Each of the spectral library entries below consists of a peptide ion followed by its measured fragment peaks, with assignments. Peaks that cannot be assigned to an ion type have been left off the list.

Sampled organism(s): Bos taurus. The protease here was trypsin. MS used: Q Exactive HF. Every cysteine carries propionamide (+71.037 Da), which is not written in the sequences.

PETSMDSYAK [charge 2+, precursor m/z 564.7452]
84.081	193	Imm-K-NH3
102.055	149	Imm-E
129.102	477	y1-H2O
130.086	198	y1-NH3
136.076	437	Imm-Y
147.113	501	y1
199.107	999	a2
218.151	243	y2
227.103	657	b2
328.152	199	b3
801.348	162	y7
902.392	651	y8
1031.438	263	y9
Confidence: near certain

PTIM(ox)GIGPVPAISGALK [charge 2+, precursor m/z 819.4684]
129.102	56	y1-H2O
147.112	53	y1
171.113	77	a2
181.097	184	b2-H2O
199.108	192	b2
260.197	65	y2
261.126	81	int(IM(ox))
294.180	148	b3-H2O
312.192	110	b3
318.147	170	int(IM(ox)G)
388.255	76	y4
459.227	160	b4
475.288	165	y5
498.238	89	b5-H2O
516.248	125	b5
565.333	69	b6-CH4SO
588.371	59	y6
601.339	201	a6
611.322	81	b6-H2O
622.355	57	b7-CH4SO
629.329	188	b6
756.460	501	y8
882.478	111	b9
952.582	345	y10
1009.603	999	y11
1179.706	279	y13
1262.747	102	y14-CH4SO
1326.740	117	y14
Confidence: near certain

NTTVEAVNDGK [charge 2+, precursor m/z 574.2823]
84.044	186	Imm-E-H2O
84.081	209	Imm-K-NH3
87.055	188	a1
88.040	186	Imm-D
102.054	159	Imm-E
129.102	325	y1-H2O
147.112	205	y1
188.101	690	a2
204.134	362	y2
216.098	999	b2
299.134	684	b3-H2O
319.162	215	y3
398.206	247	b4-H2O
433.205	474	y4
532.273	386	y5
603.305	685	y6
732.350	955	y7
831.416	541	y8
932.461	574	y9
Confidence: near certain

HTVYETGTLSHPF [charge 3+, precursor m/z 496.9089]
110.071	999	Imm-H
120.081	99	Imm-F
131.082	77	int(TG-CO)
136.076	451	Imm-Y
159.077	110	int(TG)
225.098	242	int(SH)
239.114	389	b2
263.139	784	y2
320.172	114	b3-H2O
338.182	402	b3
357.164	131	b6-H2O++
370.691	96	y7-H2O++
382.187	70	y3-H2O
400.199	77	y3
421.216	100	y8-H2O++
473.249	84	a4
483.234	94	b4-H2O
487.229	272	y4
501.244	429	b4
600.314	192	y5
612.279	108	b5-H2O
630.287	255	b5
701.359	69	y6
713.324	67	b6-H2O
740.375	134	y7-H2O
758.384	91	y7
841.421	114	y8-H2O
871.393	73	b8-H2O
Confidence: near certain